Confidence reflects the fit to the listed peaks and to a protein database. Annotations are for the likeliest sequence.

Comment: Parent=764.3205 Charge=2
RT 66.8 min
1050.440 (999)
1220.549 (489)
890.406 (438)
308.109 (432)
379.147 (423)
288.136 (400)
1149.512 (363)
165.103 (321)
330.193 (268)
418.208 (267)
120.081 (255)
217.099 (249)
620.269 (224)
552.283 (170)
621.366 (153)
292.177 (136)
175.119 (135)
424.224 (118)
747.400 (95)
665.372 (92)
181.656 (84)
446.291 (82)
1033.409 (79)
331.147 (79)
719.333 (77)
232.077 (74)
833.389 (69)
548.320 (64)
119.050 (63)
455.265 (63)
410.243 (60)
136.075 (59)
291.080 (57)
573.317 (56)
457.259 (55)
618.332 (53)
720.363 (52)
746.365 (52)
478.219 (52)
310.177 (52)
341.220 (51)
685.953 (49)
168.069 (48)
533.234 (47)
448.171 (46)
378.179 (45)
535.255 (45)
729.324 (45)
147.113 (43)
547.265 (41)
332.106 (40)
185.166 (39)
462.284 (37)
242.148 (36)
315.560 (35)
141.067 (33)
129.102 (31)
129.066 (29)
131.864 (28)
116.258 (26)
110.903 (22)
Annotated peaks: 120.081 = F immonium | 175.119 = y1 | 232.077 = internal C[Carbamidomethyl]A | 308.109 = b2 | 331.147 = internal C[Carbamidomethyl]AV | 332.106 = internal C[Carbamidomethyl]GN | 379.147 = b3 | 418.208 = y3 | 478.219 = b4 | 533.234 = y4 | 620.269 = y5 | 719.333 = y6 | 833.389 = y7 | 890.406 = y8 | 1033.409 = y9-17 | 1050.440 = y9 | 1149.512 = y10 | 1220.549 = y11
Peptide: FC[Carbamidomethyl]AVC[Carbamidomethyl]GNVSDNER
Assignment confidence: very strong, 99%
Modified residues: carbamidomethylation on C2 and carbamidomethylation on C5; Molecular formula: C60H94N20O23S2; Precursor error: +1.5 ppm; Share of listed intensity explained: 56%; Cleavages seen: 10 of 12; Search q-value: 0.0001; Protein match: Recombination protein RecR (recR, P9WHI3); Protein positions: 55-67; Protein's organism: Mycobacterium tuberculosis; Residues whose order the peaks leave open: F1-C2, N11-E12

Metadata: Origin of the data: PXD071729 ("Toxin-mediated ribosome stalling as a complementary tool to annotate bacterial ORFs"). The sample was taken from Mycobacterium tuberculosis H37Rv. Enzyme used for proteolysis: trypsin. The mass spectrometer was Orbitrap Eclipse.